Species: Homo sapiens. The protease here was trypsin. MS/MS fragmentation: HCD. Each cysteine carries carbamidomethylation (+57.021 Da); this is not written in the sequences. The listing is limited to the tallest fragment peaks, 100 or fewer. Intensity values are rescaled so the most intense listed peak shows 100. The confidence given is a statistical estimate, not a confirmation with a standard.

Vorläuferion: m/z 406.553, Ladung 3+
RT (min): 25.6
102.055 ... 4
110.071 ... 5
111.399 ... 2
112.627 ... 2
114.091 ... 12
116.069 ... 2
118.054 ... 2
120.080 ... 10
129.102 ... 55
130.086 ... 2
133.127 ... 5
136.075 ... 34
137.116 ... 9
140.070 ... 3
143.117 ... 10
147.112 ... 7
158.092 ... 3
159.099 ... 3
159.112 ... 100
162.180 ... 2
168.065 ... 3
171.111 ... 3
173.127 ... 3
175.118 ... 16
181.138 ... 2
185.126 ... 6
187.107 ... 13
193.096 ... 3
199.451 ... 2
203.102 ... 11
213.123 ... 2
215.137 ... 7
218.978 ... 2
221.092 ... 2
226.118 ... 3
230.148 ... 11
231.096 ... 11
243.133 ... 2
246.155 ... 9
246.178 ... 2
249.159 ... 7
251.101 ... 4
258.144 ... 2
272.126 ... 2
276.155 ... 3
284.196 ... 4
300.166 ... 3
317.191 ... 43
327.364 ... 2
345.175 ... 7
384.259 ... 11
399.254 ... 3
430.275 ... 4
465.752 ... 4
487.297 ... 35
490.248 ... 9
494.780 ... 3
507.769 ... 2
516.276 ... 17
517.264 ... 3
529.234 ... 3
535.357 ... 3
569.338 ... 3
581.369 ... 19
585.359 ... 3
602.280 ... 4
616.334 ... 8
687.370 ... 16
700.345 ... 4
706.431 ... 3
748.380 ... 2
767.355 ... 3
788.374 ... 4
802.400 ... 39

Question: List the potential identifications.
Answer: SVTKDAEGLAAR (prob. 99%)

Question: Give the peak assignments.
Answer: 159.112 is a2 | 317.191 is y3 | 802.400 is y8 | 487.297 is y5 | 516.276 is y10^2 | 687.370 is y7 | 175.118 is y1 | 187.107 is b2 | 230.148 is int(TK) | 143.117 is int(GL-28) | 246.155 is y2 | 616.334 is y6 | 345.175 is int(TKD) | 185.126 is int(LA) | 465.752 is y9^2 | 430.275 is y4 | 102.055 is immonium E | 788.374 is b8 | 159.099 is y3^2 | 158.092 is y1-17 | 171.111 is int(GL) | 300.166 is y3-17

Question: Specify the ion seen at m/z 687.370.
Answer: m/z 687.370 is identified as y7, representing the last 7 residues (AEGLAAR), charge 1+.

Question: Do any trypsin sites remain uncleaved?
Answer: The missed-cleavage count is 1, with no cut after K4.

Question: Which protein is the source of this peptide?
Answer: Integrator complex subunit 4 (INTS4, Q96HW7), residues 183 to 194.